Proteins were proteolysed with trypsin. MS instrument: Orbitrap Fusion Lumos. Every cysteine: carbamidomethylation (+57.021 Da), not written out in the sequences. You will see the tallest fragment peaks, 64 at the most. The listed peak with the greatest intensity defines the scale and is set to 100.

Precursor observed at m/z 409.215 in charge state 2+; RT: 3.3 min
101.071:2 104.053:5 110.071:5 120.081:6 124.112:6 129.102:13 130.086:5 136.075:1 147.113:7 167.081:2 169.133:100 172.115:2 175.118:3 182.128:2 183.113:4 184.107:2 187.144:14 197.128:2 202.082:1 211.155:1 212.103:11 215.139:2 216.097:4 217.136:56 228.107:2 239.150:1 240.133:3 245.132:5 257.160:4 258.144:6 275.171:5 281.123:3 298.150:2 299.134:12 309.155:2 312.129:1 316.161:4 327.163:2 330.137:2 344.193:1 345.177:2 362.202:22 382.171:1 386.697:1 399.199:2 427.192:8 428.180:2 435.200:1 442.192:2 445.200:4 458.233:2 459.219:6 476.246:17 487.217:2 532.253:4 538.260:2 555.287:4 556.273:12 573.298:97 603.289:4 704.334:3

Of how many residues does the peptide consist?
7 amino acid residues.

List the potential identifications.
LMPNSQK
Confidence: 99%
Not ruled out: none close

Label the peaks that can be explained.
101.07: imm Q
104.05: imm M
129.10: y1-18
130.09: y1-17
147.11: y1
184.11: internal-PN-28
202.08: internal-NS
212.10: internal-PN
216.10: internal-SQ
217.14: a2
245.13: b2
257.16: y2-18
258.14: y2-17
275.17: y2
281.12: internal-PNS-18
299.13: internal-PNS
312.13: internal-NSQ-18
330.14: internal-NSQ
344.19: y3-18
345.18: y3-17
362.20: y3
427.19: internal-PNSQ
458.23: y4-18
459.22: y4-17
476.25: y4
555.29: y5-18
556.27: y5-17
573.30: y5
704.33: y6

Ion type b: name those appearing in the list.
b2.

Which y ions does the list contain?
y1, y2, y3, y4, y5 and y6.

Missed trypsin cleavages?
No.

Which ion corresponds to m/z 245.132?
It is b2 at m/z 245.132: the first 2 residues (LM), charge 1+.